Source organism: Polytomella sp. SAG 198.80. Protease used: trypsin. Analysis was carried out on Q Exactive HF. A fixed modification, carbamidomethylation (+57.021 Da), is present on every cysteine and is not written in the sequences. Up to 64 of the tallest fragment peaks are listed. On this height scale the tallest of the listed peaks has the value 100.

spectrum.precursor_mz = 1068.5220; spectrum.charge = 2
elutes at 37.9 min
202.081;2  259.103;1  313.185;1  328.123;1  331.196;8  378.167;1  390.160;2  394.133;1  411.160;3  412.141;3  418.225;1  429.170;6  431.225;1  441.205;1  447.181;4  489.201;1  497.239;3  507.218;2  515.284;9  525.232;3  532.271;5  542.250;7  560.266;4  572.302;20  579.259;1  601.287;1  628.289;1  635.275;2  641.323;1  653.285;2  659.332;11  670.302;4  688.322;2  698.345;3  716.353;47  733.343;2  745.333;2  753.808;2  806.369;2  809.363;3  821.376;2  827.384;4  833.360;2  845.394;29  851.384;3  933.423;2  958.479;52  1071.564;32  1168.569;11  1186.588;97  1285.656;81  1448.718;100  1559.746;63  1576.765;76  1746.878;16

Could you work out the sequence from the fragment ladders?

The uncharged mass of the precursor at m/z 1068.5220 (2+) is 2135.029 Da.

y ladder from the C-terminus, baseline water + proton = 19.018:
y ion 331.196: +312.178 = a gap, not read here
y ion 418.225: +87.029 = S
y ion 515.284: +97.059 = P
y ion 572.302: +57.018 = G
y ion 659.332: +87.030 = S
y ion 716.353: +57.021 = G
y ion 845.394: +129.041 = E
y ion 958.479: +113.085 = L/I
y ion 1071.564: +113.085 = L/I
y ion 1186.588: +115.024 = D
y ion 1285.656: +99.068 = V
y ion 1448.718: +163.062 = Y
y ion 1576.765: +128.047 = Q
y ion 1746.878: +170.113 = a gap, perhaps A + V, or G + L/I
Step from the final y ion to the whole peptide (MH+): 389.16 = a gap, not read here

b series | from N-terminus | start H+ (1.007):
b ion 390.160: +389.153 = a gap, not read here
b ion 447.181: +57.021 = G
b ion 560.266: +113.085 = L/I
b ion 688.322: +128.056 = Q
b ion 851.384: +163.062 = Y

Result: {389.153}GLQYVDLLEGSGPS{312.178}, incomplete where a mass is shown. Mass does not tell L from I, so L stands for either.

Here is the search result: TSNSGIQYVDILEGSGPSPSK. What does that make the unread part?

TSNS accounts for the 389.153 gap (calc. 389.155).
PSK accounts for the 312.178 gap (calc. 312.180).
Total: 2135.038 Da calculated, 2135.029 Da from the precursor.

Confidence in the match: high, 99%
Peak assignments: 331.196 [y3], 418.225 [y4], 515.284 [y5], 572.302 [y6], 659.332 [y7], 716.353 [y8], 845.394 [y9], 958.479 [y10], 1071.564 [y11], 1186.588 [y12], 1285.656 [y13], 1448.718 [y14], 1576.765 [y15], 1746.878 [y17], 390.160 [b4], 447.181 [b5], 560.266 [b6], 688.322 [b7], 851.384 [b8], 313.185 [y3-H2O], 641.323 [y7-H2O], 698.345 [y8-H2O], 827.384 [y9-H2O], 1168.569 [y12-H2O], 1559.746 [y15-NH3], 429.170 [b5-H2O], 542.250 [b6-H2O], 933.423 [b9-NH3], 532.271 [a6], 202.081 [int(SN)], 259.103 [int(NSG)], 378.167 [int(YVD)]